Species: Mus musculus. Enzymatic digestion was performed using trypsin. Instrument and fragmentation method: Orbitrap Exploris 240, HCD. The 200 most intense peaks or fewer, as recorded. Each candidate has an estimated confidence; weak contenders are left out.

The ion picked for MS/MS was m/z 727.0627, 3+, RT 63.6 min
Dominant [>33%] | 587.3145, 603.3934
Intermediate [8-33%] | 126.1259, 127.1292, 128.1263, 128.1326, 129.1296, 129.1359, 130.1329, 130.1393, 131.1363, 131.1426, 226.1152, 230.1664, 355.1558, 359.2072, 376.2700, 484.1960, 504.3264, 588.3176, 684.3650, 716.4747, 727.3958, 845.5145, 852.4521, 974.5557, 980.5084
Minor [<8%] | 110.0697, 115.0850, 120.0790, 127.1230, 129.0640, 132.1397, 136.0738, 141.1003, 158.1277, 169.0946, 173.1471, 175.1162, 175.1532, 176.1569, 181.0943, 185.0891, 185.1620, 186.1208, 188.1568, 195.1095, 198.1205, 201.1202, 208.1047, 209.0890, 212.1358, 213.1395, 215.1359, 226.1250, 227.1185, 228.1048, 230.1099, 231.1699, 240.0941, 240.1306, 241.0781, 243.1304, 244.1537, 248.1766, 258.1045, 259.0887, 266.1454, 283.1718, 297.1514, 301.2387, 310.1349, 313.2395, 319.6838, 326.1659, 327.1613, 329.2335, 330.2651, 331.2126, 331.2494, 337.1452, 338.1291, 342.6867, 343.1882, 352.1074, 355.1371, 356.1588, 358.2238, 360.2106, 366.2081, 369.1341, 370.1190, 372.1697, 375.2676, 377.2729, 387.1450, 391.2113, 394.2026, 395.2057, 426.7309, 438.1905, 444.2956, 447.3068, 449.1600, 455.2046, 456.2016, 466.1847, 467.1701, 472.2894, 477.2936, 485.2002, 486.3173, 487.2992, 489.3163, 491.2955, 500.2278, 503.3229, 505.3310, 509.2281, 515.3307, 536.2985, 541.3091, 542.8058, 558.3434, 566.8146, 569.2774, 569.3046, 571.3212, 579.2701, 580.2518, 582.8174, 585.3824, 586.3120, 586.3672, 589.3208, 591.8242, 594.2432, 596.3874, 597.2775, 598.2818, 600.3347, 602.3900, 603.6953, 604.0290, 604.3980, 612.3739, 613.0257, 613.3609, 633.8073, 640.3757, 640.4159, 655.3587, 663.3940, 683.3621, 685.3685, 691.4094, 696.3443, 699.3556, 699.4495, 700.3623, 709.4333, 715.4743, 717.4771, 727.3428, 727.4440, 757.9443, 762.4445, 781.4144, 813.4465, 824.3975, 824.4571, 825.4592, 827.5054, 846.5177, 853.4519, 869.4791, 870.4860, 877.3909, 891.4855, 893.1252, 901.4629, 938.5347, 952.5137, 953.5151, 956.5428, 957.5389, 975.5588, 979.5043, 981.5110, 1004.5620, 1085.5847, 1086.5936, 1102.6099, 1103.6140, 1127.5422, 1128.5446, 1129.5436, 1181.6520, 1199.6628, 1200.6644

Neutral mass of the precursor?
2178.166 Da; that is (m/z − 1.00728) times 3.

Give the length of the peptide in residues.
Peptide length = 15 residues.

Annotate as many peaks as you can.
376.2700 y1 +K(+229.16) | 504.3264 y2 +Q | 603.3934 y3 +V | 716.4747 y4 +I | 845.5145 y5 +E | 974.5557 y6 +E | 1102.6099 y7 +Q | 1199.6628 y8 +P | 600.3347 y8 2+ | 359.2072 b1 +(+229.16)-E | 472.2894 b2 +I | 587.3145 b3 +D | 684.3650 b4 +P | 781.4144 b5 +P | 852.4521 b6 +A | 980.5084 b7 +Q | 486.3173 y2-H2O | 487.2992 y2-NH3 | 244.1537 y2-NH3 2+ | 585.3824 y3-H2O | 586.3672 y3-NH3 | 699.4495 y4-NH3 | 827.5054 y5-H2O | 956.5428 y6-H2O | 1085.5847 y7-NH3 | 542.8058 y7-H2O 2+ | 1181.6520 y8-H2O | 591.8242 y8-NH3 2+ | 655.3587 y9-H2O 2+ | 569.3046 b3-H2O | 331.2126 a1 | 444.2956 a2 | 824.4571 a6 | 952.5137 a7 | 141.1003 int. PA-CO | 169.0946 int. PA | 195.1095 int. PP | 198.1205 int. QP-CO | 215.1359 int. EI-CO | 226.1152 int. QP | 230.1099 int. QE-CO | 240.0941 int. QE-H2O | 241.0781 int. EE-H2O | 243.1304 int. EI | 258.1045 int. QE | 259.0887 int. EE | 266.1454 int. PPA | 297.1514 int. PAQ | 310.1349 int. DPP | 326.1659 int. IDP | 337.1452 int. PQE-H2O | 355.1558 int. PQE | 369.1341 int. QEE-H2O | 372.1697 int. EEI | 387.1450 int. QEE | 394.2026 int. PPAQ | 484.1960 int. PQEE | 500.2278 int. QEEI | 597.2775 int. PQEEI | 696.3443 int. PQEEIV | 230.1664 whole tag | 126.1259 reporter ion | 127.1230 reporter ion | 127.1292 reporter ion | 128.1263 reporter ion | 128.1326 reporter ion | 129.1296 reporter ion | 129.1359 reporter ion | 130.1329 reporter ion | 130.1393 reporter ion | 131.1363 reporter ion | 131.1426 reporter ion | 132.1397 reporter ion iso1 | 227.1185 int. QP iso1 | 231.1699 whole tag iso1 | 356.1588 int. PQE iso1 | 360.2106 b1 iso1 | 377.2729 y1 iso1 | 395.2057 int. PPAQ iso1 | 485.2002 int. PQEE iso1 | 505.3310 y2 iso1 | 588.3176 b3 iso1 | 589.3208 b3 iso2 | 598.2818 int. PQEEI iso1 | 604.3980 y3 iso1 | 685.3685 b4 iso1 | 717.4771 y4 iso1 | 825.4592 a6 iso1 | 846.5177 y5 iso1 | 853.4519 b6 iso1 | 953.5151 a7 iso1 | 957.5389 y6-H2O iso1 | 975.5588 y6 iso1 | 981.5110 b7 iso1 | 1086.5936 y7-NH3 iso1 | 1103.6140 y7 iso1 | 1200.6644 y8 iso1

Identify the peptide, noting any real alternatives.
{"(+229.16)-EIDPPAQPQEEIVQK(+229.16)": "near certain, 99%"}

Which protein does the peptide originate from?
Extracellular matrix protein 1 (Ecm1, Q61508), residues 133 to 147 (not unique: other genes encoding it, 2).

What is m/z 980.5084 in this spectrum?
The ion at m/z 980.5084 is b7, corresponding to the first 7 residues (EIDPPAQ), charge 1+.

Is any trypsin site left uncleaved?
No, none.

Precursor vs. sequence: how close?
With a calculated m/z of 727.0719, the error comes to -12.6 ppm.